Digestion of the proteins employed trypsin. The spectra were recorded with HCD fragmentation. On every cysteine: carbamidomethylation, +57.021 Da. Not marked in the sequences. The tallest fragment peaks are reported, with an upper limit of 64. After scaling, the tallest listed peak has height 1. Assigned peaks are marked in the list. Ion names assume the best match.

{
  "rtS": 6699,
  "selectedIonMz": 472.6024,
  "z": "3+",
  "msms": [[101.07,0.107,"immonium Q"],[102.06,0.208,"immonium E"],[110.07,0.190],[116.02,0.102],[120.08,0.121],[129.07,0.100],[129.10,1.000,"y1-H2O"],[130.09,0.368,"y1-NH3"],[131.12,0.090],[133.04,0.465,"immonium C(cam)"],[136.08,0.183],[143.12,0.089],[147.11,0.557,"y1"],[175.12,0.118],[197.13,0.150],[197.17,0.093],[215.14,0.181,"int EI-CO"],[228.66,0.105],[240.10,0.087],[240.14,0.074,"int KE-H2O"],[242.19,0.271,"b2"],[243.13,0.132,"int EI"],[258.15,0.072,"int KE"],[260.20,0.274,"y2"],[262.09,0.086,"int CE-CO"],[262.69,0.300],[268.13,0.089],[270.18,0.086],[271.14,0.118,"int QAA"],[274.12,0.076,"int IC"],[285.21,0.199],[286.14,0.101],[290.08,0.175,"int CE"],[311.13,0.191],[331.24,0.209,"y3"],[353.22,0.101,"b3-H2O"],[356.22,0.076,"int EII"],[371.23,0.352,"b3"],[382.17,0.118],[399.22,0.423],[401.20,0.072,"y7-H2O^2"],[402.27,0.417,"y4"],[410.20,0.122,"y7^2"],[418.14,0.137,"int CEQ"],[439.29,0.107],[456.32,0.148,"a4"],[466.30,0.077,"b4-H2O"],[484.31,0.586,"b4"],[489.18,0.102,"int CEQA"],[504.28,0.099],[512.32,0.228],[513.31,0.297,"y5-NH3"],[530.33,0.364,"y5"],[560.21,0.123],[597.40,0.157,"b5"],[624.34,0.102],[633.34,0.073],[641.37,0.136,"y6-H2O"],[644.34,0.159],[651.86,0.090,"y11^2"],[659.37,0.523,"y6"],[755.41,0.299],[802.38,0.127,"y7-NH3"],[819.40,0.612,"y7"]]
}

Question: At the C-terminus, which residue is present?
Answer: K (lysine).

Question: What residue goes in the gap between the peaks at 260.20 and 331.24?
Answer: The match is alanine (A): gap 71.04, residue mass 71.04.

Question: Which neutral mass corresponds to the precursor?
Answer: The neutral mass is 1414.785 Da, from (m/z − 1.00728) × 3.

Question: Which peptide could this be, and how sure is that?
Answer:
#1 LKEIICEQAAIK | very high, 99%

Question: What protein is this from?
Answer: Exocyst complex component 4 (EXOC4, Q96A65), residues 952 to 963.

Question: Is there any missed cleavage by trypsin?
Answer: The number of missed sites is 1: after K2.

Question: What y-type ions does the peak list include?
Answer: y1, y2, y3, y4, y5, y6, y7 and y11.